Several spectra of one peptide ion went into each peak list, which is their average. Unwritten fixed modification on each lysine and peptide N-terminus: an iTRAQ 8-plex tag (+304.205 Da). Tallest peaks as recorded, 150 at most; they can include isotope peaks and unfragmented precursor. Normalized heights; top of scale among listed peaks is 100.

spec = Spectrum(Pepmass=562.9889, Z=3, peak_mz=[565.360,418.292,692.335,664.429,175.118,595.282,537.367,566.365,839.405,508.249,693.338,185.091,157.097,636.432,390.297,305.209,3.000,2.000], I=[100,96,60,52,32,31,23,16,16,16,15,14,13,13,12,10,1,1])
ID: LFVAIFPSFGER (prob. 0.99)
Modified residues: only the fixed ones | Calculated mass: 1685.9448 Da | Explained intensity: 100% | Cleavages seen: 8 of 11
Ions assigned:
157.10 → int PS-28
175.12 → y1
185.09 → int PS
305.21 → whole tag
390.30 → a1
418.29 → b1
508.25 → y4
537.37 → a2
565.36 → b2
566.37 → b2 13C
595.28 → y5
636.43 → a3
664.43 → b3
692.34 → y6
693.34 → y6 13C
839.41 → y7

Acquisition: organism=Arabidopsis thaliana. Ion dissociation was performed by HCD.